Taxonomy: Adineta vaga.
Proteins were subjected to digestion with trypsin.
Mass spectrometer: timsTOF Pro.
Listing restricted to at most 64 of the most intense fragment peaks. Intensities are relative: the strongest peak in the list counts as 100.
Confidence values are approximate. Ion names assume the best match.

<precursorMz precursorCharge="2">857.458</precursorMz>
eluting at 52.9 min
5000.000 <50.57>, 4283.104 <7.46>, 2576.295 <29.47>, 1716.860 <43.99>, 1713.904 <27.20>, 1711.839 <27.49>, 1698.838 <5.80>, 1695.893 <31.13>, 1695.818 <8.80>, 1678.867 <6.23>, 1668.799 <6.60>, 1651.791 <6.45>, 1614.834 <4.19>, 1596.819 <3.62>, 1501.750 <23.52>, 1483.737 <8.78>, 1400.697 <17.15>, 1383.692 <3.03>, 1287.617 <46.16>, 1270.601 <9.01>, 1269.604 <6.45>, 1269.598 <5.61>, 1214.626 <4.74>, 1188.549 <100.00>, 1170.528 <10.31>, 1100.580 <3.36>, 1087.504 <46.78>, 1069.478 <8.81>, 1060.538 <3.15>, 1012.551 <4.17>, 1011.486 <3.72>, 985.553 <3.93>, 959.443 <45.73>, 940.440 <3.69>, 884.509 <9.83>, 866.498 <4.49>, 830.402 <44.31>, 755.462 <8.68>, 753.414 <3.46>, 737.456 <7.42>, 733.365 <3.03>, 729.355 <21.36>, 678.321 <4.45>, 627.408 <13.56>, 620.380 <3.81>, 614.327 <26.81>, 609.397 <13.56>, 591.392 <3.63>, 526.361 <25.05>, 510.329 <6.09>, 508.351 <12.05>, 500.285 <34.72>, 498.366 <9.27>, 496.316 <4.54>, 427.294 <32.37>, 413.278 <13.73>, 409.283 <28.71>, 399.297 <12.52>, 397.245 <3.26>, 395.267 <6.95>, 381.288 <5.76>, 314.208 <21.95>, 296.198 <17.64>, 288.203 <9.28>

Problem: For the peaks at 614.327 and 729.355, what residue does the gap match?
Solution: A difference of 115.028 is observed; it matches aspartate (D), residue mass 115.027.

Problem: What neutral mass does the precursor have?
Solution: Result 1712.901 Da; calc: (m/z − 1.00728) × 2.

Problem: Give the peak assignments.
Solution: 1188.549 [y10], 1087.504 [y9], 1287.617 [y11], 959.443 [y8], 830.402 [y7], 500.285 [y4], 427.294 [b4], 409.283 [b4-H2O], 1713.904 [precursor], 614.327 [y5], 526.361 [b5], 1501.750 [y13], 314.208 [b3], 729.355 [y6], 296.198 [b3-H2O], 1400.697 [y12], 609.397 [b6-H2O], 627.408 [b6], 399.297 [a4], 508.351 [b5-H2O], 884.509 [b8], 288.203 [y2], 498.366 [a5], 1270.601 [y11-NH3], 1483.737 [y13-H2O], 755.462 [b7], 737.456 [b7-H2O], 1269.604 [y11-H2O], 1214.626 [b11], 866.498 [b8-H2O], 1614.834 [y14], 985.553 [b9], 1596.819 [y14-H2O], 1100.580 [b10]

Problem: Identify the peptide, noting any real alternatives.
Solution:
* VLTLVTQETDNPDLR, 0.99

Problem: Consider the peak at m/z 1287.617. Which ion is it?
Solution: m/z 1287.617 corresponds to y11, i.e. the last 11 residues (VTQETDNPDLR), charge 1+.